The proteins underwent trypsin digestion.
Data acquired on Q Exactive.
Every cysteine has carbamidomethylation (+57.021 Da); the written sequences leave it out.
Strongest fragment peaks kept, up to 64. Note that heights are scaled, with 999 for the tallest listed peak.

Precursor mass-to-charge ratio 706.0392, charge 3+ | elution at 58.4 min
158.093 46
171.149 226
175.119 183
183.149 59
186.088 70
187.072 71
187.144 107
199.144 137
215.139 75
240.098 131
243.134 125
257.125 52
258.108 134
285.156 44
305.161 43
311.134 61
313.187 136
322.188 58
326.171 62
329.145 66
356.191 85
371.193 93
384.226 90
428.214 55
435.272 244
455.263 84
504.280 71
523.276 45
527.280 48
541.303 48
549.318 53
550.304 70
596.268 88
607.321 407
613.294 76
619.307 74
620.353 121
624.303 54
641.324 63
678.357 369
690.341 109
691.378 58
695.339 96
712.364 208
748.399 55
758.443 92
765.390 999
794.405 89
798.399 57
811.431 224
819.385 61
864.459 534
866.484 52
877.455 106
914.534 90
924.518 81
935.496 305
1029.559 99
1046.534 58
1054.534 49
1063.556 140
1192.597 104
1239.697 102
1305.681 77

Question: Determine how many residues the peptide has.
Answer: Number of residues: 21.

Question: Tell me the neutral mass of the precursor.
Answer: 2115.096 Da, calculated as (m/z − 1.00728) × 3.

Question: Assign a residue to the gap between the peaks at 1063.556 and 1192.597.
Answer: A residue mass of 129.043, that of glutamate (E), matches the observed gap of 129.041.

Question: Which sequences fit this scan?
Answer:
- VVNAAGEAVLEQAVSAGDIFR (very strong)

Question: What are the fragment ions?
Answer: 158.093 is y1-17 | 171.149 is a2 | 175.119 is y1 | 186.088 is internal NA | 187.072 is internal GE | 199.144 is b2 | 215.139 is internal LE-28 | 240.098 is internal EQ-18 | 243.134 is internal LE | 257.125 is internal NAA | 258.108 is internal EQ | 285.156 is internal VNA | 305.161 is y2-17 | 311.134 is internal EQA-18 | 313.187 is b3 | 322.188 is y2 | 329.145 is internal EQA | 356.191 is internal VNAA | 371.193 is internal LEQ | 384.226 is b4 | 428.214 is internal EQAV | 435.272 is y3 | 455.263 is b5 | 523.276 is y10-18^2+ | 550.304 is y4 | 607.321 is y5 | 624.303 is b7-17 | 641.324 is b7 | 678.357 is y6 | 695.339 is b8-17 | 712.364 is b8 | 765.390 is y7 | 794.405 is b9-17 | 811.431 is b9 | 864.459 is y8 | 924.518 is b10 | 935.496 is y9 | 1046.534 is y10-17 | 1063.556 is y10 | 1192.597 is y11 | 1305.681 is y12